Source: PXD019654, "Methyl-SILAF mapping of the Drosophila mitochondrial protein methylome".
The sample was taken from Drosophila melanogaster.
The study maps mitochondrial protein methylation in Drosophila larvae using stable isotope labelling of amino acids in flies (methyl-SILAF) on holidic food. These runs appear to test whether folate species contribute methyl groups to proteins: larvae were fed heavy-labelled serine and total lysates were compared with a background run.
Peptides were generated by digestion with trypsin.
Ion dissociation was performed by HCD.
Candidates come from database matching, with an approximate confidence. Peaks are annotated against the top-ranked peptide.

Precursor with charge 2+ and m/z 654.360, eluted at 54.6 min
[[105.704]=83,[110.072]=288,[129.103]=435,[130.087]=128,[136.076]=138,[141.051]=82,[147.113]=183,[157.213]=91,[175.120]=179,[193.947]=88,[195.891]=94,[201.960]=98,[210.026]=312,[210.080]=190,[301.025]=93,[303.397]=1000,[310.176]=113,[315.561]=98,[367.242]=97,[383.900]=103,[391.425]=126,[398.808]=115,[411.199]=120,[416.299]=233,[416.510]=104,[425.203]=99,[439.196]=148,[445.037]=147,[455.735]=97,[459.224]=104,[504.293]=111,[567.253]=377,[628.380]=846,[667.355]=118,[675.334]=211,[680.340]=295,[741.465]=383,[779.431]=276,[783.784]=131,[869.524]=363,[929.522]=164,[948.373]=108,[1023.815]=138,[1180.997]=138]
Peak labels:
H immonium: 110.072
y1-H2O: 129.103
y1-NH3: 130.087
y1: 147.113
a4: 411.199
y3: 416.299
b4: 439.196
b5: 567.253
y5: 628.380
b6: 680.340
y6: 741.465
y7: 869.524
Sequences that fit:
1) ATEHQIPDRLK (confident)
Formula: C56H94N18O18 | Calculated mass: 1306.6993 Da | Matched intensity: 43% | Cleavages seen: 5 of 10 | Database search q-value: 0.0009 | Source protein: Glutamate dehydrogenase, mitochondrial (Gdh, P54385) | Protein positions: 37-47 | Organism: Drosophila melanogaster | Measured neutral mass: 1306.705 Da | Peptide ends: one end was not made by the enzyme